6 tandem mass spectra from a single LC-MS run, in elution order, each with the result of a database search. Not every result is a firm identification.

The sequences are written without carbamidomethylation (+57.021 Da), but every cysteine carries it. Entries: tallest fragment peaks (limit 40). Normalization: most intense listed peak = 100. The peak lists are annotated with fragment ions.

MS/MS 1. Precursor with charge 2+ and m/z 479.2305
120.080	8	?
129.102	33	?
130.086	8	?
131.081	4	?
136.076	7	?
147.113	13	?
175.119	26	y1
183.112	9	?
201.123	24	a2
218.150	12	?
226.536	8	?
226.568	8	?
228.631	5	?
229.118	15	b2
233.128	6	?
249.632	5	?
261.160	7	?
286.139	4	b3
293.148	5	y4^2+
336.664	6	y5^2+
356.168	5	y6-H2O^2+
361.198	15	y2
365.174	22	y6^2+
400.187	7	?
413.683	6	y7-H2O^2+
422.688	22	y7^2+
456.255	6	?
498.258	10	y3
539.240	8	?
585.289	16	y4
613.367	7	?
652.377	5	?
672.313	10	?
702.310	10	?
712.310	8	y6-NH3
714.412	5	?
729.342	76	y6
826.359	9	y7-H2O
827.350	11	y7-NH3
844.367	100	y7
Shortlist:
1) IDGSSHWR	99%

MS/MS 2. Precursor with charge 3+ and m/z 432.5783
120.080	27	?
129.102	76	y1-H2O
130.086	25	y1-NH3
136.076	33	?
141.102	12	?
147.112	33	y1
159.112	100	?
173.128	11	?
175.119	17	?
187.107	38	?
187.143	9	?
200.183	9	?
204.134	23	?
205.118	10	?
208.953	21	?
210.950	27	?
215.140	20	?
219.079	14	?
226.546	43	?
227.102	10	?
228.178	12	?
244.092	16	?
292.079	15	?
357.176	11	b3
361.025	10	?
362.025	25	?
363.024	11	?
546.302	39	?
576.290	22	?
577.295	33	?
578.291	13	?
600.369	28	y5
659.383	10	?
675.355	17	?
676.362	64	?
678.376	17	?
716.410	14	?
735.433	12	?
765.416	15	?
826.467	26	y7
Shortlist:
1) INELPEPVKEK	90%

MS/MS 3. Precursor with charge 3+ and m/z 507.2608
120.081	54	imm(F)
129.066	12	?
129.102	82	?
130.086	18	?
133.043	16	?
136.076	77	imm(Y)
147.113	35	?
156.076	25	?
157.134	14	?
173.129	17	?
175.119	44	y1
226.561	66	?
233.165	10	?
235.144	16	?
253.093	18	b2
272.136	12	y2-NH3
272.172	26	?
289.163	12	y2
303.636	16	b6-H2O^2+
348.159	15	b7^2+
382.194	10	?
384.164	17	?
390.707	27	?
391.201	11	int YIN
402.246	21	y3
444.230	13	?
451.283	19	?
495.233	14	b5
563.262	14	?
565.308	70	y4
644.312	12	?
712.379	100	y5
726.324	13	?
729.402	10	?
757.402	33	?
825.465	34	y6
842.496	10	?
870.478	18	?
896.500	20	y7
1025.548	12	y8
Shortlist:
1) HDGGKEALFYINR	99%

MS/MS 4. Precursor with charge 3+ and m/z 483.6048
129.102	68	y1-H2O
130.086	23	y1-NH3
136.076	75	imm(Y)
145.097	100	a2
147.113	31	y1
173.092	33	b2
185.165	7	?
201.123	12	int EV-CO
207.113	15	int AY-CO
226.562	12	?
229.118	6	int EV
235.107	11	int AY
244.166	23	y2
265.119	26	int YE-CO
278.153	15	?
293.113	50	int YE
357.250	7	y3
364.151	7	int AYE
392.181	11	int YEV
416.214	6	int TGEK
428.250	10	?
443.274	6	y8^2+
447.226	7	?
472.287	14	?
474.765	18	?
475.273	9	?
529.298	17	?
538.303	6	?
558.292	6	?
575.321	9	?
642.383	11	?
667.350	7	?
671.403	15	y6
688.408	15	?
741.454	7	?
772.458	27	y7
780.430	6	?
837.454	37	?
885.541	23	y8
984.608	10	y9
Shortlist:
1) TAYEVLTGEKLPK	50%
2) TAYEVITGEKLPK	50%
I/L variants: identical fragment masses.
Another precursor seems to contribute: KGIEFLMK [z=2] - y2 (278.153), b4 (428.250), y4 (538.303), b5 (575.321), y5 (667.350), b6 (688.408), y6 (780.430), y7 (837.454)

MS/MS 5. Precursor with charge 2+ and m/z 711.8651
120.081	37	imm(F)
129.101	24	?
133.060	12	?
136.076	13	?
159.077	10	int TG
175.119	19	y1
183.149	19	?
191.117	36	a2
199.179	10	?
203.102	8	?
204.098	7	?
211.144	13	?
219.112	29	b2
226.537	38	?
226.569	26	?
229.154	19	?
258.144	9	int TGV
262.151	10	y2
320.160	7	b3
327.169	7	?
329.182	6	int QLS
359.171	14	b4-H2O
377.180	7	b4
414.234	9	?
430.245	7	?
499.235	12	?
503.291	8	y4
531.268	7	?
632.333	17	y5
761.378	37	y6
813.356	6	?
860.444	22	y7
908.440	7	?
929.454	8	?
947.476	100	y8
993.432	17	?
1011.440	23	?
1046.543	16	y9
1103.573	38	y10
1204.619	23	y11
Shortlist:
1) AFTGVSVEEQLSR	99%

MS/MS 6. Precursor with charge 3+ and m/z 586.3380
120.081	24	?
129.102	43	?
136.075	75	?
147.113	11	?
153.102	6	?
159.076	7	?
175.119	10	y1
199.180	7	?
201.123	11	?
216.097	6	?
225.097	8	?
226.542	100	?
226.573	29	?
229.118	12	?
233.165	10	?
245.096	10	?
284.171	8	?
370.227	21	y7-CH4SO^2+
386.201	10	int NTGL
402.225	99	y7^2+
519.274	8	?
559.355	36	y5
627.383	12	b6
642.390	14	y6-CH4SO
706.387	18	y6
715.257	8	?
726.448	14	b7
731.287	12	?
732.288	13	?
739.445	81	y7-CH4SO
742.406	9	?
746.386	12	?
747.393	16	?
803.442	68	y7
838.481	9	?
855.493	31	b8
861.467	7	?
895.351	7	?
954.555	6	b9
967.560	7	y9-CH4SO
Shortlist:
1) IKNTGLVEVPM(ox)GITLR	90%

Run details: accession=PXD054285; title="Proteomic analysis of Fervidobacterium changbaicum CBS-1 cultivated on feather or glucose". organism=Fervidobacterium changbaicum. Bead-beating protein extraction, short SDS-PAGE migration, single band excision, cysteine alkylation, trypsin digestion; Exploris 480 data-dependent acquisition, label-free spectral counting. Recorded for this sample: strain: CBS-1; genome: CP026721. The digest was prepared with trypsin. These spectra were measured on Orbitrap Exploris 480.